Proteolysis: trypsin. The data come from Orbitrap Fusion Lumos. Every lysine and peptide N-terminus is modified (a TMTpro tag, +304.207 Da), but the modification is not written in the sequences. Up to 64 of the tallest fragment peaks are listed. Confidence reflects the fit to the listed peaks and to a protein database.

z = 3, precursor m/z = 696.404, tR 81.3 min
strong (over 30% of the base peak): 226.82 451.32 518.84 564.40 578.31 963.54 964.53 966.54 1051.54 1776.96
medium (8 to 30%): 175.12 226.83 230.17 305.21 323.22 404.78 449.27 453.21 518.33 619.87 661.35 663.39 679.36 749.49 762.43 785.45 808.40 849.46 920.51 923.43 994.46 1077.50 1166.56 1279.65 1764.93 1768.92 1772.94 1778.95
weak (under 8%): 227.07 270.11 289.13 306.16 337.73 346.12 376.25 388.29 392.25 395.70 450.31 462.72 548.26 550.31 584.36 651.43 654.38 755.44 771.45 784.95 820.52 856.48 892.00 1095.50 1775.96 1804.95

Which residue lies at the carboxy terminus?
Arginine, i.e. R.

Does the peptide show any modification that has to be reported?
No, none to report.

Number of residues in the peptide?
It has 13 residues.

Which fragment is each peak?
- 175.12: y1
- 289.13: y2-NH3
- 305.21: whole tag
- 306.16: y2
- 376.25: b1
- 404.78: b2++
- 518.84: b4++
- 584.36: b5++
- 619.87: b6++
- 654.38: b7-H2O++
- 663.39: b7++
- 762.43: y6
- 785.45: b9++
- 849.46: y7
- 856.48: y12++
- 920.51: y8
- 1051.54: y9
- 1166.56: y10
- 1279.65: y11

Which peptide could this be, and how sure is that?
* AKIDMASPFIVMR [99%]

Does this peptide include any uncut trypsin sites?
1 (after K2).

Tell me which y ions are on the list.
y1, y2, y6, y7, y8, y9, y10, y11 and y12.